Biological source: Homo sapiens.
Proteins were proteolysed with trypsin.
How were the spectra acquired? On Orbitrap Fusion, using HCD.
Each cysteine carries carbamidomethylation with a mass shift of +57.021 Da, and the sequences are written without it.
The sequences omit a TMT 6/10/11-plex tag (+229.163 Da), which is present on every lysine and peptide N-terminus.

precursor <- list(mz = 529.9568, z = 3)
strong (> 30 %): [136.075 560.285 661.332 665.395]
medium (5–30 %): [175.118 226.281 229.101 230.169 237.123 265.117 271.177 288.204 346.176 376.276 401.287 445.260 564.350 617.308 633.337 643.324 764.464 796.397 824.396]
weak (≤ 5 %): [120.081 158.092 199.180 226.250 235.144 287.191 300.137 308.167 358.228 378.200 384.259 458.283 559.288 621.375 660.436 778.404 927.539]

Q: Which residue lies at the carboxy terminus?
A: Arginine, i.e. R.

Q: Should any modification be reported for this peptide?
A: None.

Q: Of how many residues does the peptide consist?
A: Residue count: 12.

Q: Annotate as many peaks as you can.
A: imm. Y at 136.075, y1-NH3 at 158.092, y1 at 175.118, tag ion at 230.169, int(TY-CO) at 237.123, int(TY) at 265.117, y2-NH3 at 271.177, b1 at 287.191, y2 at 288.204, b2 at 358.228, int(TYL) at 378.200, y3-NH3 at 384.259, y3 at 401.287, b3 at 445.260, b4 at 560.285, y4 at 564.350, a5 at 633.337, b5-H2O at 643.324, b5 at 661.332, y5 at 665.395, y6 at 764.464, a6 at 796.397, b6 at 824.396

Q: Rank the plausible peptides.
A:
1. GASDTYVTYLIR (99%)

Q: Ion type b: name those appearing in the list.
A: b1, b2, b3, b4, b5 and b6.

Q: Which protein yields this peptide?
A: Receptor-type tyrosine-protein phosphatase eta (PTPRJ, Q12913), residues 877 to 888.

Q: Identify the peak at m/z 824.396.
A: At m/z 824.396 the ion is b6, which denotes the first 6 residues (GASDTY), charge 1+.